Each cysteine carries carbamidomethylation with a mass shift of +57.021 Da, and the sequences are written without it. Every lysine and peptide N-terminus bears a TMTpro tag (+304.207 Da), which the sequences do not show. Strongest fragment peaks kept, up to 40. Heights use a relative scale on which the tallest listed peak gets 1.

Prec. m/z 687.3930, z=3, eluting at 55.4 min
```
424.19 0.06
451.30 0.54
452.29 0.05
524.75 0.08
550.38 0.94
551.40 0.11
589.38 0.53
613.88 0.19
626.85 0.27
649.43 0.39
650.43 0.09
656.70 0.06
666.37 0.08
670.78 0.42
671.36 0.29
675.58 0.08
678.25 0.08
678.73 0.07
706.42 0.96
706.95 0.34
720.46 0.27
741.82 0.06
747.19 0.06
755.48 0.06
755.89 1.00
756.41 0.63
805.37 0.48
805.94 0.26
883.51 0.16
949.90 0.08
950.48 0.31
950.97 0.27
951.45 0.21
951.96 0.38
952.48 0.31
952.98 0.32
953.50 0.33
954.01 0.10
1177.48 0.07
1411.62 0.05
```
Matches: {"RSLGENSEYAVVK": "99%"}
Modified residues: only the fixed ones; Elemental formula: C78[13C]14H152N20[15N]4O28; Precursor error: +0.6 ppm; Share of listed intensity explained: 56%; Bond coverage: 7 of 12; From protein: Large ribosomal subunit protein uL10 (rplJ, A0A291QDV6); Residues: 41-53; Order taken from the database: R1-E5, N6-S7
Assigned peaks:
451.30 y1
550.38 y2
649.43 y3
720.46 y4
883.51 y5
424.19 b5^2+
524.75 b7^2+
1177.48 b8
589.38 b8^2+
670.78 b9^2+
1411.62 b10
706.42 b10^2+
755.89 b11^2+
805.37 b12^2+
452.29 y1 isotope
551.40 y2 isotope
650.43 y3 isotope

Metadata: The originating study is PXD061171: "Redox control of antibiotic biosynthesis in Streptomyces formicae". Source species: Streptomyces formicae. Experimental condition: material: whole-cell biomass; medium: SFM agar; time: 5 days growth. Cleaved with trypsin. The fragmentation method was CID, and the measurements were made on Orbitrap Eclipse. MS2 resolution: low (0.5 m/z tolerance).